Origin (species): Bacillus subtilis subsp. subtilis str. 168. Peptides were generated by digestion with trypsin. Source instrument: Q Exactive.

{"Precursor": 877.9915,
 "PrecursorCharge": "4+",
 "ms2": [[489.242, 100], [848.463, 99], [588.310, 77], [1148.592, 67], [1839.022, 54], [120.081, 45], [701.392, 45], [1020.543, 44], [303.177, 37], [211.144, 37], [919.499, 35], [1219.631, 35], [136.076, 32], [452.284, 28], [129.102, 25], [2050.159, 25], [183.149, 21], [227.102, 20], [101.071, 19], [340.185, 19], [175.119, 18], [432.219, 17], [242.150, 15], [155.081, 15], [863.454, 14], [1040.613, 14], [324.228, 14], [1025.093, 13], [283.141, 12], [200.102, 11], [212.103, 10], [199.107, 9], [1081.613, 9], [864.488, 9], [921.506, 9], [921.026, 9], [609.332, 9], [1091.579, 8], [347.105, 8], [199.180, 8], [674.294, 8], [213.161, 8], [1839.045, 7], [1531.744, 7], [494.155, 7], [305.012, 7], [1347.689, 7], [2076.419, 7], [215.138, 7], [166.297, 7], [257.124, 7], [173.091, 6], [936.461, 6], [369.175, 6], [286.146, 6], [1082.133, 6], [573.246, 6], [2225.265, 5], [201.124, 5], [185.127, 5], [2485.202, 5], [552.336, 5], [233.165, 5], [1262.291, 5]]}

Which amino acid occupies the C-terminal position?
The residue is arginine (R).

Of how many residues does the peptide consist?
33 residues.

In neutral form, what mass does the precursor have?
The neutral mass is 3507.937 Da, from (m/z − 1.00728) × 4.

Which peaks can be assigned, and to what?
ion	m/z
Imm-Q	101.071
Imm-F	120.081
int TA-18	155.081
int TA	173.091
y1	175.119
int LP-28	183.149
int TP	199.107
int QA	200.102
int VT	201.124
int LP	211.144
int LV	213.161
int PE	227.102
int IQ	242.150
int QAG	257.124
y2-17	286.146
y2	303.177
int ILP	324.228
int PEL	340.185
y3	432.219
int PLIQ	452.284
y4	489.242
int PELLV	552.336
int PTSTAD	573.246
y5	588.310
y6	701.392
y7	848.463
y8	919.499
y9	1020.543
b19^2+	1025.093
b9	1040.613
b20^2+	1081.613
y10	1091.579
y11	1148.592
y12	1219.631
y13	1347.689
b17	1839.022

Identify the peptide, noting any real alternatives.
{"MKKPELLVTPTSTADILPLIQAGATAFLVGEQR": 0.95}

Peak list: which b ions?
b9, b17, b19 and b20.

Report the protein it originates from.
tRNA hydroxylation protein P2 (trhP2, O32035), residues 1 to 33.

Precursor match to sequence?
Compared with the calculated m/z (877.9916), the error amounts to -0.2 ppm.

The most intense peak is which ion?
For m/z 489.242, the assignment is y4: the last 4 residues (GEQR), charge 1+.